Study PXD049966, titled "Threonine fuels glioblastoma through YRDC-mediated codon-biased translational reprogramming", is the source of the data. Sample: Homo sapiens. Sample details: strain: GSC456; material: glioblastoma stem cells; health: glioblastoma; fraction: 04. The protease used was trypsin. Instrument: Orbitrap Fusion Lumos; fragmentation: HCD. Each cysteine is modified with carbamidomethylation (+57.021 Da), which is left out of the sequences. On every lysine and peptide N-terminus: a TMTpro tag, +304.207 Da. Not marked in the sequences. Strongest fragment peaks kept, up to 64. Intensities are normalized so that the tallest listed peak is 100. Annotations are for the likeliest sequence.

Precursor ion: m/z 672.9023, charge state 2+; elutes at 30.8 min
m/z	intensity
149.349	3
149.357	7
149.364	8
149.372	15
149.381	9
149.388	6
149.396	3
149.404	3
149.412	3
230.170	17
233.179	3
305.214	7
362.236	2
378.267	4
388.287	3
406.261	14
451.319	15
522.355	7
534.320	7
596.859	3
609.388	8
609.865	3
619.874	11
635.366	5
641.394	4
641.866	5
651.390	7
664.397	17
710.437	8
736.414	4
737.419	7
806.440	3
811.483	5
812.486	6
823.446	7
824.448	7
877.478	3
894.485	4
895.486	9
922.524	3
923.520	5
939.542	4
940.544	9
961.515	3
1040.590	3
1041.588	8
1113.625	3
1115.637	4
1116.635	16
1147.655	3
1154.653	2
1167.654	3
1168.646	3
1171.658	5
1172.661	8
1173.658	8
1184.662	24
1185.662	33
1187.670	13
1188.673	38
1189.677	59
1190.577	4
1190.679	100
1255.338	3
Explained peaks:
451.319	y1
522.355	y2
609.388	y3
710.437	y4
811.483	y5
939.542	y6
406.261	b1
534.320	b2
635.366	b3
736.414	b4
823.446	b5
894.485	b6
378.267	a1
305.214	tag ion
824.448	b5 M+1
Best candidate: TQTTSAK (99%)
Mods: only the fixed ones
Theoretical neutral mass: 1343.7906 Da
Intensity explained: 17%
Backbone bonds with an ion: 6 of 6
Measured neutral mass: 1343.790 Da
Residues the ladder does not order: none